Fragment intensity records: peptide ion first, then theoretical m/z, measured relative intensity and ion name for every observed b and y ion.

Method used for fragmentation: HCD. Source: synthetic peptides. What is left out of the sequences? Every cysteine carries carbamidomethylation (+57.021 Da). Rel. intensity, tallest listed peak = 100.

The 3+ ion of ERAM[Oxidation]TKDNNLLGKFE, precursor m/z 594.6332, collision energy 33
(295.129,100) "y2"
(593.329,68) "y5"
(595.285,65) "b10²⁺"
(480.245,60) "y4"
(148.060,56) "y1"
(481.722,29) "b8²⁺"
(538.743,29) "b9²⁺"
(744.385,29) "b13²⁺"
(423.224,22) "y3"
(605.271,21) "b5"
(424.700,20) "b7²⁺"
(504.223,19) "b4"
(651.827,15) "b11²⁺"
(706.413,15) "y6"
(286.151,13) "b2"
(680.338,11) "b12²⁺"
(733.366,9) "b6"
(817.920,7) "b14²⁺"
(820.456,7) "y7"
(848.393,7) "b7"
(357.188,5) "b3"
(962.436,5) "b8"
(525.267,4) "y9²⁺"
(639.838,4) "y11²⁺"
(934.499,4) "y8"
(1049.526,4) "y9"
(1189.563,3) "b10"
(367.187,2) "b6²⁺"

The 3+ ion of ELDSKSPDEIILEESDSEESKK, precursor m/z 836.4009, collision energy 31
(1167.501,100) "y10"
(1114.526,90) "b10"
(1280.585,80) "y11"
(1038.459,76) "y9"
(909.416,73) "y8"
(1001.442,71) "b9"
(243.134,42) "b2"
(707.357,40) "y6"
(557.767,29) "b10²⁺"
(362.240,28) "y3"
(640.796,28) "y11²⁺"
(822.384,27) "y7"
(1227.610,27) "b11"
(1393.669,27) "y12"
(501.225,26) "b9²⁺"
(660.320,21) "b6"
(491.282,17) "y4"
(872.400,16) "b8"
(455.212,15) "y8²⁺"
(614.309,14) "b11²⁺"
(147.113,13) "y1"
(757.373,13) "b7"
(924.441,12) "y16²⁺"
(275.208,11) "y2"
(573.288,11) "b5"
(584.254,10) "y10²⁺"
(620.325,10) "y5"
(967.957,10) "y17²⁺"
(697.338,9) "y12²⁺"
(818.402,8) "y14²⁺"
(1075.521,8) "y19²⁺"
(1133.034,8) "y20²⁺"
(358.161,7) "b3"
(519.733,7) "y9²⁺"
(445.193,5) "b4"
(1032.005,5) "y18²⁺"
(1340.694,5) "b12"
(411.696,3) "y7²⁺"
(670.851,3) "b12²⁺"
(1506.753,3) "y13"

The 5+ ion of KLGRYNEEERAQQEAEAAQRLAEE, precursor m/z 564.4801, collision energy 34
(148.060,100) "y1"
(577.952,63) "b14³⁺"
(601.631,36) "b15³⁺"
(866.424,32) "b14²⁺"
(534.938,30) "b13³⁺"
(745.384,26) "y6"
(901.943,23) "b15²⁺"
(644.645,21) "b16³⁺"
(966.464,20) "b16²⁺"
(737.873,15) "b12²⁺"
(801.903,15) "b13²⁺"
(617.325,14) "y5"
(816.421,10) "y7"
(492.251,9) "b12³⁺"
(848.097,9) "b22³⁺"
(277.103,7) "y2"
(824.418,7) "b21³⁺"
(786.723,6) "b20³⁺"
(734.689,5) "b19³⁺"
(668.324,4) "b17³⁺"
(887.458,4) "y8"
(431.233,3) "b7²⁺"
(673.844,3) "b11²⁺"
(1001.982,3) "b17²⁺"
(242.186,2) "b2"
(348.140,2) "y3"
(408.714,2) "y7²⁺"
(567.283,2) "y15³⁺"
(638.326,2) "b10²⁺"
(495.754,1) "b8²⁺"

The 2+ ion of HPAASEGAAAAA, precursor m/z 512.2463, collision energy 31
(792.363,100) "b9"
(396.685,90) "b9²⁺"
(721.326,90) "b8"
(863.401,67) "b10"
(361.167,61) "b8²⁺"
(161.092,58) "y2"
(650.289,31) "b7"
(432.204,22) "b10²⁺"
(235.119,14) "b2"
(232.129,10) "y3"
(325.648,7) "b7²⁺"
(377.193,5) "b4"
(593.268,4) "b6"

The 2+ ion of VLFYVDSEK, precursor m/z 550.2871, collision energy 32
(887.415,100) "y7"
(213.160,55) "b2"
(740.346,52) "y6"
(577.283,47) "y5"
(478.214,40) "y4"
(363.187,32) "y3"
(1000.499,14) "y8"
(147.113,8) "y1"
(360.228,6) "b3"
(276.155,5) "y2"
(444.211,2) "y7²⁺"

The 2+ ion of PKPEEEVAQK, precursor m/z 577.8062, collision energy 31
(929.457,100) "y8"
(226.155,48) "b2"
(465.232,23) "y8²⁺"
(529.280,12) "y9²⁺"
(147.113,6) "y1"
(703.362,5) "y6"
(346.208,3) "y3"
(445.277,3) "y4"
(574.320,3) "y5"
(832.405,3) "y7"
(275.171,2) "y2"
(880.441,2) "b8"
(1008.500,2) "b9"
(809.404,1) "b7"

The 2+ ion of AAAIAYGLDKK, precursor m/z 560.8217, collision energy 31
(794.441,100) "y7"
(214.119,83) "b3"
(723.404,50) "y6"
(143.081,42) "b2"
(489.785,33) "y9²⁺"
(560.340,33) "y5"
(275.208,25) "y2"
(327.203,25) "b4"
(907.525,25) "y8"
(147.113,17) "y1"
(454.266,17) "y8²⁺"
(525.303,17) "y10²⁺"
(978.562,17) "y9"
(398.240,8) "b5"

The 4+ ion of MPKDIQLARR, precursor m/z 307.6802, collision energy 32
(175.119,100) "y1"
(378.746,60) "y6²⁺"
(500.307,43) "y8²⁺"
(436.259,41) "y7²⁺"
(322.204,14) "y5²⁺"
(515.341,12) "y4"
(643.400,8) "y5"
(258.174,7) "y4²⁺"
(402.257,7) "y3"

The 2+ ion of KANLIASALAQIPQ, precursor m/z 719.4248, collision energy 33
(244.129,100) "y2"
(147.076,15) "y1"
(1081.636,8) "b11"
(1194.720,8) "b12"
(769.457,5) "b8"
(882.541,5) "b9"
(357.213,4) "y3"
(953.578,4) "b10"
(540.350,3) "b5"
(441.774,2) "b9²⁺"
(477.293,2) "b10²⁺"
(611.388,2) "b6"
(427.266,1) "b4"

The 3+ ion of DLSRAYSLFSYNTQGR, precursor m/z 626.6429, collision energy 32
(825.385,100) "y7"
(575.290,97) "y5"
(906.468,88) "b8"
(793.384,55) "b7"
(738.353,54) "y6"
(461.247,47) "y4"
(972.453,27) "y8"
(360.199,19) "y3"
(1053.536,18) "b9"
(232.140,17) "y2"
(1140.568,14) "b10"
(175.119,12) "y1"
(706.352,12) "b6"
(229.118,7) "b2"
(397.196,6) "b7²⁺"
(369.680,4) "y6²⁺"
(543.289,4) "b5"
(570.788,4) "b10²⁺"
(413.196,3) "y7²⁺"
(453.738,3) "b8²⁺"
(472.251,3) "b4"
(486.730,3) "y8²⁺"
(231.127,2) "y4²⁺"
(1303.632,2) "b11"
(353.680,1) "b6²⁺"
(1172.569,1) "y10"

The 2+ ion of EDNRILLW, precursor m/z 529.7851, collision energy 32
(205.097,100) "y1"
(741.389,81) "b6"
(854.473,79) "b7"
(318.181,35) "y2"
(628.305,26) "b5"
(515.221,17) "b4"

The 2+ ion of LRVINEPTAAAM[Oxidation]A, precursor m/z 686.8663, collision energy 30
(237.090,100) "y2"
(1136.642,85) "b11"
(1065.605,64) "b10"
(533.306,63) "b10²⁺"
(725.430,54) "b6"
(308.127,46) "y3"
(994.568,43) "b9"
(497.788,29) "b9²⁺"
(568.825,28) "b11²⁺"
(648.302,18) "y7"
(923.531,17) "b8"
(379.165,14) "y4"
(596.388,13) "b5"
(482.345,11) "b4"
(462.269,9) "b8²⁺"
(642.342,9) "b12²⁺"
(450.202,7) "y5"
(270.192,5) "b2"
(411.745,4) "b7²⁺"
(369.261,3) "b3"
(363.219,1) "b6²⁺"

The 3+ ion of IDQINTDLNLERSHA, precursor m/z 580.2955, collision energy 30
(635.313,100) "y11²⁺"
(813.398,90) "y14²⁺"
(691.855,67) "y12²⁺"
(357.177,54) "b3"
(229.118,41) "b2"
(755.884,39) "y13²⁺"
(470.247,34) "y4"
(578.291,32) "y10²⁺"
(826.417,28) "y7"
(712.374,21) "y6"
(1269.618,19) "y11"
(599.290,18) "y5"
(939.501,16) "y8"
(1054.528,15) "y9"
(527.767,14) "y9²⁺"
(1155.575,11) "y10"
(756.886,10) "b13²⁺"
(227.114,7) "y2"
(713.370,7) "b12²⁺"
(314.146,6) "y3"
(413.712,4) "y7²⁺"
(800.378,4) "b7"

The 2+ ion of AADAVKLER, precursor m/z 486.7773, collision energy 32
(545.341,100) "y4"
(830.473,68) "y7"
(258.108,66) "b3"
(644.409,57) "y5"
(415.740,44) "y7²⁺"
(175.119,42) "y1"
(715.446,40) "y6"
(417.246,39) "y3"
(451.259,35) "y8²⁺"
(329.146,34) "b4"
(143.081,32) "b2"
(358.227,27) "y6²⁺"
(304.162,11) "y2"
(322.708,7) "y5²⁺"
(273.174,6) "y4²⁺"
(901.510,6) "y8"
(428.214,5) "b5"
(669.393,2) "b7"